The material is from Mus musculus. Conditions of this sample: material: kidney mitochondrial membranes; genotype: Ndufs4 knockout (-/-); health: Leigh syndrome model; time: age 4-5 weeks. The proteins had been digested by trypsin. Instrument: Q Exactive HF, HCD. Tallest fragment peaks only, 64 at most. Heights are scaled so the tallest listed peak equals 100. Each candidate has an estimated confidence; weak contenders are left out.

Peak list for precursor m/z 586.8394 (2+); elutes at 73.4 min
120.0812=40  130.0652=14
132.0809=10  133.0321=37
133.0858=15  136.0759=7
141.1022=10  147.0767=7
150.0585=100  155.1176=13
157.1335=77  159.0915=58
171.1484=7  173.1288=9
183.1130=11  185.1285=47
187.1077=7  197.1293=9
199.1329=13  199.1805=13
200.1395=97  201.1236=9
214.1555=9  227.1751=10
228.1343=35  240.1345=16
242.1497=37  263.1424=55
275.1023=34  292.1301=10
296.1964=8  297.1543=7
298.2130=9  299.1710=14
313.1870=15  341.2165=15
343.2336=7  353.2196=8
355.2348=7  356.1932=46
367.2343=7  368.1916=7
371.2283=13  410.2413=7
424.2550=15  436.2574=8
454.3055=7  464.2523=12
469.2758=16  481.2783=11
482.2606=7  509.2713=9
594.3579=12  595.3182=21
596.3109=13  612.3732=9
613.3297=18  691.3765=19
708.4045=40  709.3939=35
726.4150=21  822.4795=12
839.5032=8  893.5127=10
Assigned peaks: 150.06 y1; 263.14 y2; 228.13 b2; 356.19 b3; 469.28 b4; 613.33 b6; 726.42 b7; 839.50 b8; 509.27 b5-17; 595.32 b6-18; 708.40 b7-18; 709.39 b7-17; 822.48 b8-17; 893.51 b9-17; 200.14 a2; 157.13 int(IA-28); 173.13 int(SL-28); 183.11 int(SL-18); 185.13 int(IA); 199.18 int(LI-28); 201.12 int(SL); 214.16 int(IQ-28); 227.18 int(LI); 242.15 int(IQ); 298.21 int(LIA); 299.17 int(QLG); 355.23 int(IQL); 371.23 int(LGSL)
Proposed peptide: NIQLGSLIALM (prob. 99%)
Chemical formula: C52H93N13O15S
Precursor error: +0.7 ppm
Bond coverage: 8 of 10
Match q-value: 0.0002
Protein: Pyruvate dehydrogenase protein X component, mitochondrial (Pdhx, Q8BKZ9)
Residues: 121-131
Organism: Mus musculus
Precursor neutral mass: 1171.664 Da
Peptide ends: one end was not made by the enzyme